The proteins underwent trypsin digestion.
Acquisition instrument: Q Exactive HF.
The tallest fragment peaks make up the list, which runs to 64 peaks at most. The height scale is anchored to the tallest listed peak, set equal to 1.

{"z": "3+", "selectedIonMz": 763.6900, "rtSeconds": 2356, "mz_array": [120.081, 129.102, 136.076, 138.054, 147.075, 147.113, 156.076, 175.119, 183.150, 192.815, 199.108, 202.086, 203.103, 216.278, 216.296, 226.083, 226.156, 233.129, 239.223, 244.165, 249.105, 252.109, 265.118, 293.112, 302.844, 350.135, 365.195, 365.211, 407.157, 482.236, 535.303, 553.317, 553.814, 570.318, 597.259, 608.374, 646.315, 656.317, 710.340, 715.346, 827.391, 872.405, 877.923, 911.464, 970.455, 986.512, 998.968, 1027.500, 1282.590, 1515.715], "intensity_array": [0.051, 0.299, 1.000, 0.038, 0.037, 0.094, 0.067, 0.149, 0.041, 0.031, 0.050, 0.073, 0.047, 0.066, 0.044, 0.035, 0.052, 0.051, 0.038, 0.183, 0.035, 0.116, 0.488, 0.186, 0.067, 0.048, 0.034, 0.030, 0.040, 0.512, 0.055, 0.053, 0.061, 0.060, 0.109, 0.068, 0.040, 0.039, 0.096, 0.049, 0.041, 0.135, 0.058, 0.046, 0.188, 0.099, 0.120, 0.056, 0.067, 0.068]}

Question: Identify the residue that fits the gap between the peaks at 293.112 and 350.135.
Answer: Between the peaks lies a gap of 57.023, matching glycine (G), for which the residue mass is 57.021.

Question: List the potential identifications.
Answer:
* YEGGQTSQRPSQPYIDYGSR	near certain, 99%

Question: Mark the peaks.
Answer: 136.076 -> Imm-Y; 175.119 -> y(1); 265.118 -> a(2); 293.112 -> b(2); 350.135 -> b(3); 407.157 -> b(4); 482.236 -> y(4); 597.259 -> y(5); 710.340 -> y(6); 827.391 -> y(14)++; 877.923 -> y(15)++; 970.455 -> y(8); 998.968 -> y(18)++; 1282.590 -> y(11)

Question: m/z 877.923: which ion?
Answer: The annotation at m/z 877.923 is y(15)++, which stands for the last 15 residues (TSQRPSQPYIDYGSR), charge 2+.

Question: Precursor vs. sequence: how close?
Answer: The m/z calculates to 763.6892, so the error is +1.0 ppm.

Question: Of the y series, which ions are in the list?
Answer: y1, y4, y5, y6, y8, y11, y14, y15 and y18.

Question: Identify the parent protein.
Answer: Laccase abr2 (Aud_001733, A0A8E0QIG4, Aspergillus udagawae), residues 364 to 383 (other genes whose proteins hold it: 5).